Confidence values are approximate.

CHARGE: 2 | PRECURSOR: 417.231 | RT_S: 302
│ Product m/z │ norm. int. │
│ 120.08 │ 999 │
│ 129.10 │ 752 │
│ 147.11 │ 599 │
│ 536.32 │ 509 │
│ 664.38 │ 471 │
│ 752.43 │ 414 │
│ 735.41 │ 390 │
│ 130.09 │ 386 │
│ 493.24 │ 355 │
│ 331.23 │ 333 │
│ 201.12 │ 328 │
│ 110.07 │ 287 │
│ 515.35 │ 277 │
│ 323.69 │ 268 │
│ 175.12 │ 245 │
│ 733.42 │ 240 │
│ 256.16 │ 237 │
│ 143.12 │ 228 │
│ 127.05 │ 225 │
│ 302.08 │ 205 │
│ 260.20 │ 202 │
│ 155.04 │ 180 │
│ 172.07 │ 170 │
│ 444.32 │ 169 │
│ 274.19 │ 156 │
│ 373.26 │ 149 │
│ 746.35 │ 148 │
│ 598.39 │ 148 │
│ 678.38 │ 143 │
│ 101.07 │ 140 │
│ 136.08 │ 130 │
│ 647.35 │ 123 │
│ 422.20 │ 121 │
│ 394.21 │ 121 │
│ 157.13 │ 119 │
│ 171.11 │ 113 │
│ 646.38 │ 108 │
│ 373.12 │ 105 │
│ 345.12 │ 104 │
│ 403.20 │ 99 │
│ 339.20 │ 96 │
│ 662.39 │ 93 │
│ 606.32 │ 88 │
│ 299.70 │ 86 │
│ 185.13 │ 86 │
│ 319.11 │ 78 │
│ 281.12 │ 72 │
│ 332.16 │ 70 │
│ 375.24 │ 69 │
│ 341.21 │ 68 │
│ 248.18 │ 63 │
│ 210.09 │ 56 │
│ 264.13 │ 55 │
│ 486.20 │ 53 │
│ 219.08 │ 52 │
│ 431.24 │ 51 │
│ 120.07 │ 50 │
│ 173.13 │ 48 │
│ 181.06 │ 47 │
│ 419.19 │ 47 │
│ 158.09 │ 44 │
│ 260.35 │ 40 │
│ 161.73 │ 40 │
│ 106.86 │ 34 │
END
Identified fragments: 129.10 y1-H2O, 130.09 y1-NH3, 147.11 y1, 155.04 b2-NH3, 172.07 b2, 260.20 y2, 302.08 b3-NH3, 319.11 b3, 331.23 y3, 332.16 int(M[Oxidation]AL), 373.12 b4-NH3, 403.20 int(M[Oxidation]ALA), 444.32 y4, 486.20 b5-NH3, 515.35 y5, 598.39 y6-CH4SO, 662.39 y6
Sequence: GNM[Oxidation]ALAIK
Certainty: very strong
Modified residues: oxidation on M3; Calculated mass: 832.4477 Da; Matched intensity: 33%; Order not shown by the fragments: G1-N2

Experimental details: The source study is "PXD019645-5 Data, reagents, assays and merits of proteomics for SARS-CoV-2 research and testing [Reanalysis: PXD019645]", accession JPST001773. The protein sample was treated with trypsin for digestion. Run on Orbitrap Fusion Lumos.